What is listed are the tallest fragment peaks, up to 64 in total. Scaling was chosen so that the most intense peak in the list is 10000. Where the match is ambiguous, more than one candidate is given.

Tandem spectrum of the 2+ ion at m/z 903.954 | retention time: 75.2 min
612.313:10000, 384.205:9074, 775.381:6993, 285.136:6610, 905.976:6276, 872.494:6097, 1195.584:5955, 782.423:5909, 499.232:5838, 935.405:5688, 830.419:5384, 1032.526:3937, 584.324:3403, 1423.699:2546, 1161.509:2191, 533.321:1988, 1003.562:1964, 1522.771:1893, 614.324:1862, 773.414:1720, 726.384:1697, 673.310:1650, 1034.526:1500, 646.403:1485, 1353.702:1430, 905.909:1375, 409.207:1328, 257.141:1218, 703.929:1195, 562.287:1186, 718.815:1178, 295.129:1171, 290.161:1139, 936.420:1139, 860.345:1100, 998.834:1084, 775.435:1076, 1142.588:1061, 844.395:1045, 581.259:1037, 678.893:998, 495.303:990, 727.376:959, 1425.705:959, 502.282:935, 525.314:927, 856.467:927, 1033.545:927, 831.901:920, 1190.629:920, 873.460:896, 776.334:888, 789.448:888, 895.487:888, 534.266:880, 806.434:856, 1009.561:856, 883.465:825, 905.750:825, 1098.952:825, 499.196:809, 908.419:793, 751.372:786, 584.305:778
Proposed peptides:
#1 FHIDVYC[+57.0215]PELC[+71.0371]LVK	70%
Neutral mass: 1805.893 Da
Assigned peaks: 257.141 is a2, 285.136 is b2, 581.259 is b9++, 584.324 is a5, 612.313 is b5, 646.403 is y5, 726.384 is internal-PELC[+71.0371]LV, 775.381 is b6, 775.435 is y6, 830.419 is y13++, 872.494 is y7, 935.405 is b7, 1032.526 is y8, 1161.509 is b9, 1195.584 is y9, 1522.771 is y12

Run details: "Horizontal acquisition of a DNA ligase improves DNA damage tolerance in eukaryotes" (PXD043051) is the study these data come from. The analysed material came from Adineta vaga. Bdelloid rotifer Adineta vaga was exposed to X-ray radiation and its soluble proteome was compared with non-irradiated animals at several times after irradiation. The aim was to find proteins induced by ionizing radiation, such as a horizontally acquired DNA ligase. Recorded for this sample: material: whole animal soluble protein extract. The peptides come from proteins digested with trypsin. Measurements were performed with timsTOF Pro as the instrument.